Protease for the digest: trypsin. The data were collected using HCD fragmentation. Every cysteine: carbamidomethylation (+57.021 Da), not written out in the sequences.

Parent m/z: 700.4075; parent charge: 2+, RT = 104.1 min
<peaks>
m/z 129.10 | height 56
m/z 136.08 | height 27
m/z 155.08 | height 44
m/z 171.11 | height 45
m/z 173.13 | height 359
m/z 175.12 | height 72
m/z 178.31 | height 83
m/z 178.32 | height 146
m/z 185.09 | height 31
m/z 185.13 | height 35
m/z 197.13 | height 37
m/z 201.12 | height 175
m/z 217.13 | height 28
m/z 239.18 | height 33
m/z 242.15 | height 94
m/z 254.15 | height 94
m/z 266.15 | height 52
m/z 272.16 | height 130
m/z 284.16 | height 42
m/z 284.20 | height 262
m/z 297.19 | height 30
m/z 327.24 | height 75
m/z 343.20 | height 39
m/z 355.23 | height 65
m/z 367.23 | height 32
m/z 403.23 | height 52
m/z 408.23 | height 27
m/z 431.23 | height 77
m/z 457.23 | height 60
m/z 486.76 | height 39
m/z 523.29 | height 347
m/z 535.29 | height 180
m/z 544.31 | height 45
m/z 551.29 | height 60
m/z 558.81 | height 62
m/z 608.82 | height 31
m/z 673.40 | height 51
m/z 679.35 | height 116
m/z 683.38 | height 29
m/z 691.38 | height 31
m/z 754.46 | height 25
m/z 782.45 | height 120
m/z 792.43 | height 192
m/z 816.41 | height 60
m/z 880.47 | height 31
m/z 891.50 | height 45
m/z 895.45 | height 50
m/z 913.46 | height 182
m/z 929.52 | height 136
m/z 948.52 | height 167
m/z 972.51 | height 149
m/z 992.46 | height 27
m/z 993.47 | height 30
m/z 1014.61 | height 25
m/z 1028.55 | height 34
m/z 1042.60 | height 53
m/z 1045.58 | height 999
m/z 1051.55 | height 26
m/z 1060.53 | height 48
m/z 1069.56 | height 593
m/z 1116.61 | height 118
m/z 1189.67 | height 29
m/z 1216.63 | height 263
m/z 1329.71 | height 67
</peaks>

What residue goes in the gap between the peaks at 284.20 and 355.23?
Gap of 71.03 observed, consistent with residue mass 71.04 for alanine (A).

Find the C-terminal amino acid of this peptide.
Arginine, written R.

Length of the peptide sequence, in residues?
It contains 13 residues.

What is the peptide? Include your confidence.
LGIAPGVLQTFQR [secure, 99%]

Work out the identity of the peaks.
{"1045.58": "y9", "523.29": "y9++", "284.20": "b3", "792.43": "y6", "948.52": "y8", "1116.61": "y10", "679.35": "y5", "242.15": "internal GIA", "254.15": "internal PGV", "327.24": "a4", "175.12": "y1", "355.23": "b4", "558.81": "y10++", "551.29": "y4", "171.11": "b2", "891.50": "y7", "343.20": "internal LQT", "1028.55": "y9-NH3", "367.23": "internal PGVL"}